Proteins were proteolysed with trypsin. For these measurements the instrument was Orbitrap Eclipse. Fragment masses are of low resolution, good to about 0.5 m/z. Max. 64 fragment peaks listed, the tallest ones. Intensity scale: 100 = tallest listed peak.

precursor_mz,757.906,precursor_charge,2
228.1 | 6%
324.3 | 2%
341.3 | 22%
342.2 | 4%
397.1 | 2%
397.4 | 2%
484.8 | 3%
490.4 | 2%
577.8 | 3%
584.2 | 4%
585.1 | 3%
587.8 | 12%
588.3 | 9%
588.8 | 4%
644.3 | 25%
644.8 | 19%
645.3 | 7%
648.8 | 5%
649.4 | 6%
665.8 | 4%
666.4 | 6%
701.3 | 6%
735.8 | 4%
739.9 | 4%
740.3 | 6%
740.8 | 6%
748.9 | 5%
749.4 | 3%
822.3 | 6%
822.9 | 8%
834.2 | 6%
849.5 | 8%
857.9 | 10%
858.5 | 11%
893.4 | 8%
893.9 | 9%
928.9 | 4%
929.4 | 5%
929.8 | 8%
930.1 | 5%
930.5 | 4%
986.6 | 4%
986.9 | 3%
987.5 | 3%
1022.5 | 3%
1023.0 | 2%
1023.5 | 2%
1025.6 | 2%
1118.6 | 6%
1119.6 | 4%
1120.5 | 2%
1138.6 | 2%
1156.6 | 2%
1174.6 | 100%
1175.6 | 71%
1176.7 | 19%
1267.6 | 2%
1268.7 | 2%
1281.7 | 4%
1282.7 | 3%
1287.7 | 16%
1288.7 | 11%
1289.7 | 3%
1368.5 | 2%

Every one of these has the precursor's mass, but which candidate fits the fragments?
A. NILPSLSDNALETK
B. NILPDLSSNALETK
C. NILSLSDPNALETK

Choice B, NILPDLSSNALETK. Looking at matched b and y ions, we get 12 for A, 14 for B and 12 for C.

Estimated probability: 0.99
Interpreted peaks:
m/z 490.4: y4
m/z 849.5: y8
m/z 1174.6: y11
m/z 587.8: y11 2+
m/z 1287.7: y12
m/z 644.3: y12 2+
m/z 228.1: b2
m/z 341.3: b3
m/z 666.4: b6
m/z 1025.6: b10
m/z 1138.6: b11
m/z 1267.6: b12
m/z 1156.6: y11-H2O
m/z 324.3: b3-NH3
m/z 649.4: b6-NH3
m/z 748.9: precursor-H2O 2+
m/z 1175.6: y11 isotope
m/z 1268.7: b12 isotope
m/z 1288.7: y12 isotope